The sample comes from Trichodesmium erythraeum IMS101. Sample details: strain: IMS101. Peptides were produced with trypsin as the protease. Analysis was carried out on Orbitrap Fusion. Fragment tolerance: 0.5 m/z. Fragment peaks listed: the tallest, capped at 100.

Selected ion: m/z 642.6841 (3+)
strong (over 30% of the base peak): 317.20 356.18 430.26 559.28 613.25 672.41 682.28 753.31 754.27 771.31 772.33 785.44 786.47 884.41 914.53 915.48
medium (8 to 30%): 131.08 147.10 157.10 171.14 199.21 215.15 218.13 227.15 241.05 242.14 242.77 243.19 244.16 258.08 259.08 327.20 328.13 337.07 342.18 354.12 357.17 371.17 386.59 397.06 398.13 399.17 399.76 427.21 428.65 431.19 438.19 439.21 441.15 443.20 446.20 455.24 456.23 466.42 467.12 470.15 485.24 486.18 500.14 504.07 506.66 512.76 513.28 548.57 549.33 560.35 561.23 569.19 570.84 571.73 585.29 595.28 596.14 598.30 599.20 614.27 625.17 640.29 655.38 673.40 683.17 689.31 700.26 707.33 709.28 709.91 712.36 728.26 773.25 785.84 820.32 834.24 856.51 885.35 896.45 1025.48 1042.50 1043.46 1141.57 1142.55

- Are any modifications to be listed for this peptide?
  Yes. To be listed: oxidation on M1.

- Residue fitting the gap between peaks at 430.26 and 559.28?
  The spacing of 129.02 matches glutamate (E), whose residue mass is 129.04.

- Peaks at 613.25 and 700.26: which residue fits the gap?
  Observed 87.01, residue mass 87.03, matched to serine (S).

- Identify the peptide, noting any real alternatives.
  M[+15.9949]NHTLSALQELIEIVAK
Conf.: 99%

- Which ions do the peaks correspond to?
  147.10 y1; 218.13 y2; 317.20 y3; 371.17 a3; 399.17 b3; 430.26 y4; 500.14 b4; 506.66 b9(2+); 559.28 y5; 560.35 y5 iso1; 585.29 a5; 595.28 b5-H2O; 613.25 b5; 655.38 y6-NH3; 672.41 y6; 673.40 y6 iso1; 682.28 b6-H2O; 700.26 b6; 753.31 b7-H2O; 771.31 b7; 785.44 y7; 884.41 b8; 885.35 b8 iso1; 914.53 y8; 1042.50 y9; 1043.46 y9 iso1; 1141.57 b10

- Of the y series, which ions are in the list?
  y1, y2, y3, y4, y5, y6, y7, y8 and y9.

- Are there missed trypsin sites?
  No, none.